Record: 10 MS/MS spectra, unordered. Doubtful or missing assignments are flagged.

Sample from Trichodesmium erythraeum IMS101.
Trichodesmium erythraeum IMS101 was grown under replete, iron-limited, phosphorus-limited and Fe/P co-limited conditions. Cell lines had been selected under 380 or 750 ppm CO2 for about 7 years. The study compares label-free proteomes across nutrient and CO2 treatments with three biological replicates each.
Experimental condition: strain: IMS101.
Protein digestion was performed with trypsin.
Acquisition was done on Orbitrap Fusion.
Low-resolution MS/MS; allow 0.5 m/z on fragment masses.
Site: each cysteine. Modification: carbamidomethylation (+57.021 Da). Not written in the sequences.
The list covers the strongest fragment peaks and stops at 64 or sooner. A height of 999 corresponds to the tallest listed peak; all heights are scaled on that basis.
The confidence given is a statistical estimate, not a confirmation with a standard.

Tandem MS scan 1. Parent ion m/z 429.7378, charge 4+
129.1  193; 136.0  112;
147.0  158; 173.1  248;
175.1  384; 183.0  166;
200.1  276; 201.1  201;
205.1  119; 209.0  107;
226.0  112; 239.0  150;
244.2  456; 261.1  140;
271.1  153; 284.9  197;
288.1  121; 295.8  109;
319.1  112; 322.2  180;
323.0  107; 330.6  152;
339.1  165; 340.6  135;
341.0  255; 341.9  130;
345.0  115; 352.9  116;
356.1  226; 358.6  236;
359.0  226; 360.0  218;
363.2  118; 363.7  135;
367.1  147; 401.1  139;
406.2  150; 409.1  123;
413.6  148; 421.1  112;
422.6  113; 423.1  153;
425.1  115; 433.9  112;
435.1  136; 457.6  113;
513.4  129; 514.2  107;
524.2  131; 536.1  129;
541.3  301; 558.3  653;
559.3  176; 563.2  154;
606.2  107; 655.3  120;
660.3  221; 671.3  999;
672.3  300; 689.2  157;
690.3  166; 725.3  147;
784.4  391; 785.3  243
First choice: AQANHTATHLLQAALR, confident, 99%
Modifications: none; Mass error: -0.4 ppm; Bond coverage: 7 of 15
Marked peaks:
129.1  193 n/a; 136.0  112 n/a;
147.0  158 n/a; 173.1  248 n/a;
175.1  384 y1; 183.0  166 b2-NH3;
200.1  276 b2; 201.1  201 n/a;
205.1  119 n/a; 209.0  107 n/a;
226.0  112 n/a; 239.0  150 n/a;
244.2  456 n/a; 261.1  140 n/a;
271.1  153 b3; 284.9  197 n/a;
288.1  121 y2; 295.8  109 n/a;
319.1  112 n/a; 322.2  180 n/a;
323.0  107 n/a; 330.6  152 n/a;
339.1  165 n/a; 340.6  135 n/a;
341.0  255 n/a; 341.9  130 n/a;
345.0  115 n/a; 352.9  116 n/a;
356.1  226 n/a; 358.6  236 n/a;
359.0  226 n/a; 360.0  218 n/a;
363.2  118 n/a; 363.7  135 n/a;
367.1  147 b4-H2O; 401.1  139 n/a;
406.2  150 n/a; 409.1  123 n/a;
413.6  148 n/a; 421.1  112 n/a;
422.6  113 n/a; 423.1  153 n/a;
425.1  115 n/a; 433.9  112 n/a;
435.1  136 n/a; 457.6  113 n/a;
513.4  129 n/a; 514.2  107 n/a;
524.2  131 n/a; 536.1  129 n/a;
541.3  301 y5-NH3; 558.3  653 y5;
559.3  176 y5 13C; 563.2  154 n/a;
606.2  107 b6-NH3; 655.3  120 n/a;
660.3  221 n/a; 671.3  999 y6;
672.3  300 y6 13C; 689.2  157 n/a;
690.3  166 n/a; 725.3  147 n/a;
784.4  391 y7; 785.3  243 y7 13C

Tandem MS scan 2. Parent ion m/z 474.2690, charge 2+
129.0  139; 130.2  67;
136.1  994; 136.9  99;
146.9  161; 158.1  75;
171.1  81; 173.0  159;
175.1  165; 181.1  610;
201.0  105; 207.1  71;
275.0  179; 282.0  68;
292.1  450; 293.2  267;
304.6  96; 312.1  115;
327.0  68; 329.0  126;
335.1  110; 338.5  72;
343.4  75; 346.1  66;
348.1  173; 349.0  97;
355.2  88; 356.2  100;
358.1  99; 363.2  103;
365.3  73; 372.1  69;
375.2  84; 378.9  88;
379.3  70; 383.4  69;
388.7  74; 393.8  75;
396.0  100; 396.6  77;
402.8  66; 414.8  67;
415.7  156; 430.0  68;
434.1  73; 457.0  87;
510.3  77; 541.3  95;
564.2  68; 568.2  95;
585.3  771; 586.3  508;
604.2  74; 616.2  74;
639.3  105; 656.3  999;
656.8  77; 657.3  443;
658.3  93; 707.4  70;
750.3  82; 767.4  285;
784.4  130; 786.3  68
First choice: YQAPLTVR, confident, 98%
Modifications: none; Mass error: -0.2 ppm; Bond coverage: 5 of 7
Marked peaks:
129.0  139 n/a; 130.2  67 n/a;
136.1  994 n/a; 136.9  99 n/a;
146.9  161 n/a; 158.1  75 y1-NH3;
171.1  81 n/a; 173.0  159 n/a;
175.1  165 y1; 181.1  610 n/a;
201.0  105 n/a; 207.1  71 n/a;
275.0  179 b2-NH3; 282.0  68 n/a;
292.1  450 b2; 293.2  267 n/a;
304.6  96 n/a; 312.1  115 n/a;
327.0  68 n/a; 329.0  126 y6 2+;
335.1  110 a3; 338.5  72 n/a;
343.4  75 n/a; 346.1  66 b3-NH3;
348.1  173 n/a; 349.0  97 n/a;
355.2  88 n/a; 356.2  100 n/a;
358.1  99 n/a; 363.2  103 b3;
365.3  73 n/a; 372.1  69 n/a;
375.2  84 y3; 378.9  88 n/a;
379.3  70 n/a; 383.4  69 n/a;
388.7  74 n/a; 393.8  75 n/a;
396.0  100 n/a; 396.6  77 n/a;
402.8  66 n/a; 414.8  67 n/a;
415.7  156 n/a; 430.0  68 n/a;
434.1  73 n/a; 457.0  87 n/a;
510.3  77 n/a; 541.3  95 n/a;
564.2  68 n/a; 568.2  95 n/a;
585.3  771 y5; 586.3  508 n/a;
604.2  74 n/a; 616.2  74 n/a;
639.3  105 n/a; 656.3  999 y6;
656.8  77 n/a; 657.3  443 n/a;
658.3  93 n/a; 707.4  70 n/a;
750.3  82 n/a; 767.4  285 y7-NH3;
784.4  130 y7; 786.3  68 n/a

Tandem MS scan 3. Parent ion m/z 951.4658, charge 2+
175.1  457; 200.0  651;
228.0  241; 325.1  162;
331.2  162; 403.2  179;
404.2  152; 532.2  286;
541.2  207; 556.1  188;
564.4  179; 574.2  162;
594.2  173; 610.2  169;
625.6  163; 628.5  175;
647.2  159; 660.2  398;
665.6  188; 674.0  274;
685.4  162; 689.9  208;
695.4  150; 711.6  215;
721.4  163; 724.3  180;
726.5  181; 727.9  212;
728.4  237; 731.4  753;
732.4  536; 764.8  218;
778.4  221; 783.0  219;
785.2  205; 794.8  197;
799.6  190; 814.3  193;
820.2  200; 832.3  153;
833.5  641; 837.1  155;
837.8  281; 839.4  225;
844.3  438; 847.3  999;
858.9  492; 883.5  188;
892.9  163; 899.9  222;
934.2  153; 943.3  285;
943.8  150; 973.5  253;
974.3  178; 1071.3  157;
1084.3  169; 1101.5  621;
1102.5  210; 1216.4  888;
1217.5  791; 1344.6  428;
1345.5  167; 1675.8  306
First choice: NISDQKDQEIAQEVER, confident, 99%
Modifications: none; Mass error: +2.3 ppm; Bond coverage: 12 of 15
Marked peaks:
175.1  457 y1; 200.0  651 a2;
228.0  241 b2; 325.1  162 n/a;
331.2  162 n/a; 403.2  179 y3;
404.2  152 n/a; 532.2  286 y4;
541.2  207 b5-NH3; 556.1  188 n/a;
564.4  179 n/a; 574.2  162 n/a;
594.2  173 n/a; 610.2  169 n/a;
625.6  163 n/a; 628.5  175 n/a;
647.2  159 n/a; 660.2  398 y5;
665.6  188 n/a; 674.0  274 n/a;
685.4  162 n/a; 689.9  208 n/a;
695.4  150 n/a; 711.6  215 n/a;
721.4  163 n/a; 724.3  180 n/a;
726.5  181 n/a; 727.9  212 n/a;
728.4  237 n/a; 731.4  753 y6;
732.4  536 n/a; 764.8  218 n/a;
778.4  221 n/a; 783.0  219 n/a;
785.2  205 n/a; 794.8  197 y13 2+;
799.6  190 n/a; 814.3  193 n/a;
820.2  200 n/a; 832.3  153 n/a;
833.5  641 n/a; 837.1  155 n/a;
837.8  281 y14 2+; 839.4  225 n/a;
844.3  438 y7; 847.3  999 n/a;
858.9  492 n/a; 883.5  188 n/a;
892.9  163 n/a; 899.9  222 n/a;
934.2  153 n/a; 943.3  285 n/a;
943.8  150 n/a; 973.5  253 y8;
974.3  178 y8 13C; 1071.3  157 n/a;
1084.3  169 n/a; 1101.5  621 y9;
1102.5  210 y9 13C; 1216.4  888 y10;
1217.5  791 y10 13C; 1344.6  428 y11;
1345.5  167 y11 13C; 1675.8  306 n/a

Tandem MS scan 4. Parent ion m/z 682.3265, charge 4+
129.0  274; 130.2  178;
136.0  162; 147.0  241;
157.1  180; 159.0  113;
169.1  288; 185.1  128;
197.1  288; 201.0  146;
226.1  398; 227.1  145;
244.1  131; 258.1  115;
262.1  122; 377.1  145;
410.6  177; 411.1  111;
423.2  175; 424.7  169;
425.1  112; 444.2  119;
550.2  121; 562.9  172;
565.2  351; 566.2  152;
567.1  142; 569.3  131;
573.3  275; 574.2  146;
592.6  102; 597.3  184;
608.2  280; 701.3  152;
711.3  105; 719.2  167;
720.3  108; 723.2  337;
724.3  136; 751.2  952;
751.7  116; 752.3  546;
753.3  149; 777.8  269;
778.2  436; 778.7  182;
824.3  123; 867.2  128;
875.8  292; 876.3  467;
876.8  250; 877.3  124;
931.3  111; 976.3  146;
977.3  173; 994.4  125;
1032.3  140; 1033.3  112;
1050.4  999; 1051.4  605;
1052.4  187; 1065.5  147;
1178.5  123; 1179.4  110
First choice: ALQHDWPQPVFNDKPETDANFEK, confident, 99%
Modifications: none; Mass error: -0.1 ppm; Bond coverage: 14 of 22
Marked peaks:
129.0  274 y1-H2O; 130.2  178 n/a;
136.0  162 n/a; 147.0  241 y1;
157.1  180 a2; 159.0  113 imm W;
169.1  288 n/a; 185.1  128 b2;
197.1  288 n/a; 201.0  146 n/a;
226.1  398 b4 2+; 227.1  145 n/a;
244.1  131 n/a; 258.1  115 y2-H2O;
262.1  122 n/a; 377.1  145 n/a;
410.6  177 n/a; 411.1  111 n/a;
423.2  175 y3; 424.7  169 b7 2+;
425.1  112 n/a; 444.2  119 n/a;
550.2  121 n/a; 562.9  172 n/a;
565.2  351 b5; 566.2  152 b5 13C;
567.1  142 n/a; 569.3  131 n/a;
573.3  275 n/a; 574.2  146 n/a;
592.6  102 n/a; 597.3  184 n/a;
608.2  280 y5; 701.3  152 n/a;
711.3  105 n/a; 719.2  167 n/a;
720.3  108 n/a; 723.2  337 y6;
724.3  136 y6 13C; 751.2  952 b6;
751.7  116 n/a; 752.3  546 n/a;
753.3  149 n/a; 777.8  269 n/a;
778.2  436 y13 2+; 778.7  182 n/a;
824.3  123 y7; 867.2  128 n/a;
875.8  292 n/a; 876.3  467 y15 2+;
876.8  250 n/a; 877.3  124 n/a;
931.3  111 n/a; 976.3  146 b8;
977.3  173 n/a; 994.4  125 n/a;
1032.3  140 n/a; 1033.3  112 n/a;
1050.4  999 y9; 1051.4  605 y9 13C;
1052.4  187 n/a; 1065.5  147 n/a;
1178.5  123 y10; 1179.4  110 y10 13C

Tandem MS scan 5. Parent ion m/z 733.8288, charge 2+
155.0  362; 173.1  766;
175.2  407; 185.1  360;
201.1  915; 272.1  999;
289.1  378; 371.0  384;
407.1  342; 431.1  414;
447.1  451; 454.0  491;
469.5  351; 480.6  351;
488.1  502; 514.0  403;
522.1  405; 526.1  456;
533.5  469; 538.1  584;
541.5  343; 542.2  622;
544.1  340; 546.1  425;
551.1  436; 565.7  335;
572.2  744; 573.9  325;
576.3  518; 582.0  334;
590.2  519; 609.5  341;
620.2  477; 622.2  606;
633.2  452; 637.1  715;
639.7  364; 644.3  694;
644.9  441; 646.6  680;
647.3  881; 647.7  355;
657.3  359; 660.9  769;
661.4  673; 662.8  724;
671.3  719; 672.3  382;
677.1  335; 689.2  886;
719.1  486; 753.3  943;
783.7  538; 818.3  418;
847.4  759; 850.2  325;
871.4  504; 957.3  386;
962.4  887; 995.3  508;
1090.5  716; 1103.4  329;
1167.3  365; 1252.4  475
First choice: EAVGDLEMQEM[+15.9949]AK, leaning, 80% or EAVGDLEM[+15.9949]QEMAK, doubtful, 10%
The doubt is over which residue is modified.
Marked peaks, assuming the first:
155.0  362 n/a; 173.1  766 a2;
175.2  407 n/a; 185.1  360 n/a;
201.1  915 b2; 272.1  999 a3;
289.1  378 n/a; 371.0  384 n/a;
407.1  342 n/a; 431.1  414 n/a;
447.1  451 n/a; 454.0  491 n/a;
469.5  351 n/a; 480.6  351 n/a;
488.1  502 n/a; 514.0  403 n/a;
522.1  405 n/a; 526.1  456 n/a;
533.5  469 n/a; 538.1  584 n/a;
541.5  343 n/a; 542.2  622 n/a;
544.1  340 n/a; 546.1  425 n/a;
551.1  436 n/a; 565.7  335 n/a;
572.2  744 n/a; 573.9  325 n/a;
576.3  518 n/a; 582.0  334 n/a;
590.2  519 n/a; 609.5  341 n/a;
620.2  477 n/a; 622.2  606 y5;
633.2  452 n/a; 637.1  715 n/a;
639.7  364 n/a; 644.3  694 n/a;
644.9  441 n/a; 646.6  680 n/a;
647.3  881 n/a; 647.7  355 n/a;
657.3  359 n/a; 660.9  769 n/a;
661.4  673 n/a; 662.8  724 n/a;
671.3  719 n/a; 672.3  382 n/a;
677.1  335 n/a; 689.2  886 n/a;
719.1  486 n/a; 753.3  943 y6;
783.7  538 n/a; 818.3  418 n/a;
847.4  759 n/a; 850.2  325 n/a;
871.4  504 n/a; 957.3  386 n/a;
962.4  887 n/a; 995.3  508 y8;
1090.5  716 n/a; 1103.4  329 n/a;
1167.3  365 y10; 1252.4  475 n/a

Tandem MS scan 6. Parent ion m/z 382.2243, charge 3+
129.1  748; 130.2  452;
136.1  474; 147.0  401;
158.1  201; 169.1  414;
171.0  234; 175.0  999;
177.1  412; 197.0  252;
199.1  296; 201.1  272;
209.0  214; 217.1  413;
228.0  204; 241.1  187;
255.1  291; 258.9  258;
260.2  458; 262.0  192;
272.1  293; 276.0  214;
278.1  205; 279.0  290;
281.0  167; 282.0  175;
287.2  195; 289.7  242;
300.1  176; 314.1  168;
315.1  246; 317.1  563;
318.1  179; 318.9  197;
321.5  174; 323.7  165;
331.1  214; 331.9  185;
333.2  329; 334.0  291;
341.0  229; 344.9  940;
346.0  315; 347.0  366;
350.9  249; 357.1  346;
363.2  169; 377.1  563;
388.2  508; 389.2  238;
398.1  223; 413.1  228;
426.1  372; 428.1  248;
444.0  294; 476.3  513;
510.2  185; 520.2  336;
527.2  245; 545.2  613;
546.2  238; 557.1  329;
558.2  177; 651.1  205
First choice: KTEADIVAGLK, leaning, 75%
Marked peaks:
129.1  748 n/a; 130.2  452 n/a;
136.1  474 n/a; 147.0  401 y1;
158.1  201 n/a; 169.1  414 n/a;
171.0  234 n/a; 175.0  999 n/a;
177.1  412 n/a; 197.0  252 n/a;
199.1  296 n/a; 201.1  272 n/a;
209.0  214 n/a; 217.1  413 n/a;
228.0  204 n/a; 241.1  187 n/a;
255.1  291 n/a; 258.9  258 n/a;
260.2  458 y2; 262.0  192 n/a;
272.1  293 n/a; 276.0  214 n/a;
278.1  205 n/a; 279.0  290 n/a;
281.0  167 n/a; 282.0  175 n/a;
287.2  195 n/a; 289.7  242 n/a;
300.1  176 n/a; 314.1  168 n/a;
315.1  246 n/a; 317.1  563 y3;
318.1  179 n/a; 318.9  197 n/a;
321.5  174 n/a; 323.7  165 n/a;
331.1  214 a3; 331.9  185 n/a;
333.2  329 n/a; 334.0  291 n/a;
341.0  229 n/a; 344.9  940 n/a;
346.0  315 n/a; 347.0  366 n/a;
350.9  249 n/a; 357.1  346 n/a;
363.2  169 n/a; 377.1  563 n/a;
388.2  508 y4; 389.2  238 n/a;
398.1  223 n/a; 413.1  228 n/a;
426.1  372 n/a; 428.1  248 n/a;
444.0  294 n/a; 476.3  513 n/a;
510.2  185 n/a; 520.2  336 n/a;
527.2  245 b5-H2O; 545.2  613 b5;
546.2  238 b5 13C; 557.1  329 n/a;
558.2  177 n/a; 651.1  205 n/a

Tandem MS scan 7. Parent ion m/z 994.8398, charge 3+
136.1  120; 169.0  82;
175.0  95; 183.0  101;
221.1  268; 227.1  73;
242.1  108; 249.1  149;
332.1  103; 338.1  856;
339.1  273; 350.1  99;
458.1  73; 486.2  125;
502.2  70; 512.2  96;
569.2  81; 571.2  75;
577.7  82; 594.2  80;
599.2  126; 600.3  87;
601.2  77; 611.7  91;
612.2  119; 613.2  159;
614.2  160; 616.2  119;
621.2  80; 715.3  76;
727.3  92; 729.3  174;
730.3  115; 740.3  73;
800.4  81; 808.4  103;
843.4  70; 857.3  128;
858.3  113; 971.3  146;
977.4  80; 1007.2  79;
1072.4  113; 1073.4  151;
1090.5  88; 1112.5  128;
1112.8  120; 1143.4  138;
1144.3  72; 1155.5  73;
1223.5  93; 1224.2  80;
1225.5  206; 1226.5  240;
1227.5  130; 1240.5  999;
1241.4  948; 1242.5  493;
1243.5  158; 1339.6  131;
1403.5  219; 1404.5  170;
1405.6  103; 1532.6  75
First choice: TFTFDKPIFGALLQYPATNGAIYDYR, confident, 99%
Modifications: none; Mass error: +0.4 ppm; Bond coverage: 19 of 25
Marked peaks:
136.1  120 imm Y; 169.0  82 n/a;
175.0  95 y1; 183.0  101 n/a;
221.1  268 a2; 227.1  73 y3 2+;
242.1  108 n/a; 249.1  149 b2;
332.1  103 b3-H2O; 338.1  856 y2;
339.1  273 n/a; 350.1  99 b3;
458.1  73 n/a; 486.2  125 y8 2+;
502.2  70 n/a; 512.2  96 n/a;
569.2  81 n/a; 571.2  75 n/a;
577.7  82 b10 2+; 594.2  80 b5-H2O;
599.2  126 y4-NH3; 600.3  87 n/a;
601.2  77 n/a; 611.7  91 n/a;
612.2  119 b5; 613.2  159 b11 2+;
614.2  160 n/a; 616.2  119 y4;
621.2  80 n/a; 715.3  76 n/a;
727.3  92 n/a; 729.3  174 y5;
730.3  115 n/a; 740.3  73 b6;
800.4  81 y6; 808.4  103 n/a;
843.4  70 n/a; 857.3  128 y7;
858.3  113 n/a; 971.3  146 y8;
977.4  80 n/a; 1007.2  79 n/a;
1072.4  113 y9; 1073.4  151 y19 2+;
1090.5  88 n/a; 1112.5  128 n/a;
1112.8  120 n/a; 1143.4  138 y10;
1144.3  72 y10 13C; 1155.5  73 n/a;
1223.5  93 y11-NH3; 1224.2  80 n/a;
1225.5  206 b11; 1226.5  240 n/a;
1227.5  130 n/a; 1240.5  999 y11;
1241.4  948 y11 13C; 1242.5  493 n/a;
1243.5  158 n/a; 1339.6  131 n/a;
1403.5  219 y12; 1404.5  170 n/a;
1405.6  103 n/a; 1532.6  75 n/a

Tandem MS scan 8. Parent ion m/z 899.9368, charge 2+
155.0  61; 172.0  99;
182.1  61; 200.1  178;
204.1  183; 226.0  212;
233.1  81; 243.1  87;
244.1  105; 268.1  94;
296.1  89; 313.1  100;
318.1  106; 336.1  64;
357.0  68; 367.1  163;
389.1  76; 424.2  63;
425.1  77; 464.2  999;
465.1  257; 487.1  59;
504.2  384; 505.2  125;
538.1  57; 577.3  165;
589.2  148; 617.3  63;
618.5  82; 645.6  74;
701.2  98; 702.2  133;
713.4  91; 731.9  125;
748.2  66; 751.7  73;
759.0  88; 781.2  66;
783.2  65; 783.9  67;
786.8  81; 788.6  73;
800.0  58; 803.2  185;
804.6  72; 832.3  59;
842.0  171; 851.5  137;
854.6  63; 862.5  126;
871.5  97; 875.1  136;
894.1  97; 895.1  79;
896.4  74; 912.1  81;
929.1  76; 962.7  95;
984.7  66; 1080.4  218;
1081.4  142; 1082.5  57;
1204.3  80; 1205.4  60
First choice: QAIENYPQYDIPYGK, confident, 99%
Modifications: none; Mass error: +0.9 ppm; Bond coverage: 7 of 14
Marked peaks:
155.0  61 n/a; 172.0  99 a2;
182.1  61 b2-H2O; 200.1  178 b2;
204.1  183 y2; 226.0  212 n/a;
233.1  81 n/a; 243.1  87 n/a;
244.1  105 n/a; 268.1  94 n/a;
296.1  89 b3-NH3; 313.1  100 b3;
318.1  106 n/a; 336.1  64 n/a;
357.0  68 n/a; 367.1  163 y3;
389.1  76 n/a; 424.2  63 b4-H2O;
425.1  77 b4-NH3; 464.2  999 y4;
465.1  257 y4 13C; 487.1  59 n/a;
504.2  384 n/a; 505.2  125 n/a;
538.1  57 b5-H2O; 577.3  165 y5;
589.2  148 n/a; 617.3  63 n/a;
618.5  82 n/a; 645.6  74 n/a;
701.2  98 b6-H2O; 702.2  133 b6-NH3;
713.4  91 n/a; 731.9  125 n/a;
748.2  66 n/a; 751.7  73 n/a;
759.0  88 n/a; 781.2  66 n/a;
783.2  65 n/a; 783.9  67 n/a;
786.8  81 n/a; 788.6  73 n/a;
800.0  58 n/a; 803.2  185 n/a;
804.6  72 n/a; 832.3  59 n/a;
842.0  171 n/a; 851.5  137 n/a;
854.6  63 n/a; 862.5  126 n/a;
871.5  97 n/a; 875.1  136 n/a;
894.1  97 n/a; 895.1  79 n/a;
896.4  74 n/a; 912.1  81 n/a;
929.1  76 n/a; 962.7  95 n/a;
984.7  66 n/a; 1080.4  218 y9;
1081.4  142 y9 13C; 1082.5  57 n/a;
1204.3  80 n/a; 1205.4  60 n/a

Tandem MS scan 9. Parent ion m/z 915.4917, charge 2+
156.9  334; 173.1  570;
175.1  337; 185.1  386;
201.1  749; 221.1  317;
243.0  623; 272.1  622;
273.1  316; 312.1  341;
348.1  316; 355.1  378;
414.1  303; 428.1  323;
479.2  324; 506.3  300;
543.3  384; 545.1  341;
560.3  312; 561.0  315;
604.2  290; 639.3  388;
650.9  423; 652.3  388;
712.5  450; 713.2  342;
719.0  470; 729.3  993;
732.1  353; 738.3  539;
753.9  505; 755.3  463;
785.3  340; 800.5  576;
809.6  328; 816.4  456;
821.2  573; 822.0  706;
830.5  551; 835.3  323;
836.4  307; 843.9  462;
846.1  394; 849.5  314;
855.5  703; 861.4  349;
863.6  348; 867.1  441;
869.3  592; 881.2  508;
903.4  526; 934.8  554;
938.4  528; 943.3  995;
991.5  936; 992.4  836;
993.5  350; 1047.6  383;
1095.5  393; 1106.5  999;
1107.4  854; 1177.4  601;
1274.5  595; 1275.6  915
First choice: SIAIGNPADGVYALELAR, confident, 99%
Modifications: none; Mass error: +0.3 ppm; Bond coverage: 8 of 17
Marked peaks:
156.9  334 n/a; 173.1  570 a2;
175.1  337 y1; 185.1  386 n/a;
201.1  749 b2; 221.1  317 n/a;
243.0  623 n/a; 272.1  622 b3;
273.1  316 n/a; 312.1  341 n/a;
348.1  316 n/a; 355.1  378 n/a;
414.1  303 n/a; 428.1  323 n/a;
479.2  324 n/a; 506.3  300 n/a;
543.3  384 n/a; 545.1  341 n/a;
560.3  312 n/a; 561.0  315 n/a;
604.2  290 n/a; 639.3  388 n/a;
650.9  423 n/a; 652.3  388 n/a;
712.5  450 n/a; 713.2  342 n/a;
719.0  470 n/a; 729.3  993 n/a;
732.1  353 n/a; 738.3  539 n/a;
753.9  505 n/a; 755.3  463 n/a;
785.3  340 n/a; 800.5  576 n/a;
809.6  328 n/a; 816.4  456 n/a;
821.2  573 n/a; 822.0  706 n/a;
830.5  551 n/a; 835.3  323 y7;
836.4  307 n/a; 843.9  462 n/a;
846.1  394 n/a; 849.5  314 n/a;
855.5  703 n/a; 861.4  349 n/a;
863.6  348 n/a; 867.1  441 n/a;
869.3  592 n/a; 881.2  508 n/a;
903.4  526 n/a; 934.8  554 n/a;
938.4  528 n/a; 943.3  995 n/a;
991.5  936 y9; 992.4  836 n/a;
993.5  350 n/a; 1047.6  383 n/a;
1095.5  393 n/a; 1106.5  999 y10;
1107.4  854 y10 13C; 1177.4  601 y11;
1274.5  595 y12; 1275.6  915 n/a

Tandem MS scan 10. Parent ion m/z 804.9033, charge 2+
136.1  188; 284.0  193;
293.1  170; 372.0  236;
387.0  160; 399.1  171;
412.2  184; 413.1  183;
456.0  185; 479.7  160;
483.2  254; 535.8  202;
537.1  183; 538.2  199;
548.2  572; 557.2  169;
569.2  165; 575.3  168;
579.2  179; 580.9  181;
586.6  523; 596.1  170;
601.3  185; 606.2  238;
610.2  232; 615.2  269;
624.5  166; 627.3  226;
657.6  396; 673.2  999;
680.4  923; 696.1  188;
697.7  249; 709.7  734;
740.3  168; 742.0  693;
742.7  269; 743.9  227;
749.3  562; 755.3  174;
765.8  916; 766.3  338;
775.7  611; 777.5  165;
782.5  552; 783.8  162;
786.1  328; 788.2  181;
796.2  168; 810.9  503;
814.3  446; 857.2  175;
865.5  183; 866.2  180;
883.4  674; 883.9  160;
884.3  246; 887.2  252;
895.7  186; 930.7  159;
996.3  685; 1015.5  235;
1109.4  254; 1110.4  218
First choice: QATAQLLGYDSGTAGR, fairly confident, 90%
Modifications: none; Mass error: +1.1 ppm; Bond coverage: 5 of 15
Marked peaks:
136.1  188 imm Y; 284.0  193 b3-NH3;
293.1  170 n/a; 372.0  236 b4;
387.0  160 n/a; 399.1  171 n/a;
412.2  184 n/a; 413.1  183 n/a;
456.0  185 n/a; 479.7  160 n/a;
483.2  254 b5-NH3; 535.8  202 n/a;
537.1  183 n/a; 538.2  199 n/a;
548.2  572 y6; 557.2  169 n/a;
569.2  165 n/a; 575.3  168 n/a;
579.2  179 n/a; 580.9  181 n/a;
586.6  523 n/a; 596.1  170 b6-NH3;
601.3  185 n/a; 606.2  238 n/a;
610.2  232 n/a; 615.2  269 n/a;
624.5  166 n/a; 627.3  226 n/a;
657.6  396 n/a; 673.2  999 n/a;
680.4  923 n/a; 696.1  188 n/a;
697.7  249 n/a; 709.7  734 n/a;
740.3  168 n/a; 742.0  693 n/a;
742.7  269 n/a; 743.9  227 n/a;
749.3  562 n/a; 755.3  174 n/a;
765.8  916 n/a; 766.3  338 n/a;
775.7  611 n/a; 777.5  165 n/a;
782.5  552 n/a; 783.8  162 n/a;
786.1  328 n/a; 788.2  181 n/a;
796.2  168 n/a; 810.9  503 n/a;
814.3  446 n/a; 857.2  175 n/a;
865.5  183 n/a; 866.2  180 y9-NH3;
883.4  674 y9; 883.9  160 n/a;
884.3  246 n/a; 887.2  252 n/a;
895.7  186 n/a; 930.7  159 n/a;
996.3  685 y10; 1015.5  235 n/a;
1109.4  254 y11; 1110.4  218 y11 13C